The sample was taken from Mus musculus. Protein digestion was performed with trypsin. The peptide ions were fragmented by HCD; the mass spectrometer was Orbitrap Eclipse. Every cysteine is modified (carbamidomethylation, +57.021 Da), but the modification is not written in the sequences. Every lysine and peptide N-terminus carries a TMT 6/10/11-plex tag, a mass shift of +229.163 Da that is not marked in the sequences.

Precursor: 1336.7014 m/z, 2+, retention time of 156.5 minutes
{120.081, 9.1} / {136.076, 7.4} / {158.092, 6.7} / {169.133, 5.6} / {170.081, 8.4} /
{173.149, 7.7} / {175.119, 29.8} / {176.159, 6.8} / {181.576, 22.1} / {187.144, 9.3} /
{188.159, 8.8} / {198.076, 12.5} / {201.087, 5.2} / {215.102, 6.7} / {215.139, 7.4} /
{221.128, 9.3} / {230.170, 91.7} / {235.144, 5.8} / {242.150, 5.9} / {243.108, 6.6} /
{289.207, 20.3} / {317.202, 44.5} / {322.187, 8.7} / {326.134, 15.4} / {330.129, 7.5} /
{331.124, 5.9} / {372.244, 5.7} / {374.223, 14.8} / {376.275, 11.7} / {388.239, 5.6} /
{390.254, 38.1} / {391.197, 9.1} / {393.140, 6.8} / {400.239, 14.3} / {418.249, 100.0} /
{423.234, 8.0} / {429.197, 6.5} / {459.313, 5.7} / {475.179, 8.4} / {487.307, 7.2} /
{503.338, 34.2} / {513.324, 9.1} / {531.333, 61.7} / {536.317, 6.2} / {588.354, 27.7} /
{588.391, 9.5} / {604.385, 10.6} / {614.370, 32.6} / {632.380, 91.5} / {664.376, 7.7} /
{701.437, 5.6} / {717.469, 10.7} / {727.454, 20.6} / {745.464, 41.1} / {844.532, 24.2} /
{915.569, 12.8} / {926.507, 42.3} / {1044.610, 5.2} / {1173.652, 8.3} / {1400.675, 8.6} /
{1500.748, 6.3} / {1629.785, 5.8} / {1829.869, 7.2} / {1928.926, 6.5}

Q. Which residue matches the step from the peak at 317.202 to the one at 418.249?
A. Between the peaks lies a gap of 101.047, matching threonine (T), for which the residue mass is 101.048.

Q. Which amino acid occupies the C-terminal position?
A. The residue is arginine (R).

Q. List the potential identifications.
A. STITIVAEEVSGTNDYVQLTFR, probability 99%

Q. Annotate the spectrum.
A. {"120.081": "imm. F", "136.076": "imm. Y", "158.092": "y1-NH3", "175.119": "y1", "187.144": "internal-TI-CO", "201.087": "internal-AE", "215.139": "internal-TI", "230.170": "whole tag", "242.150": "internal-QL", "289.207": "a1", "317.202": "b1", "322.187": "y2", "330.129": "internal-AEE", "331.124": "internal-TND", "390.254": "a2", "391.197": "internal-YVQ", "393.140": "internal-NDY", "400.239": "b2-H2O", "418.249": "b2", "423.234": "y3", "429.197": "internal-VAEE", "503.338": "a3", "513.324": "b3-H2O", "531.333": "b3", "536.317": "y4", "604.385": "a4", "614.370": "b4-H2O", "632.380": "b4", "664.376": "y5", "717.469": "a5", "727.454": "b5-H2O", "745.464": "b5", "844.532": "b6", "915.569": "b7", "926.507": "y7", "1044.610": "b8", "1173.652": "b9", "1400.675": "y12"}

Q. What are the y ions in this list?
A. y1, y2, y3, y4, y5, y7 and y12.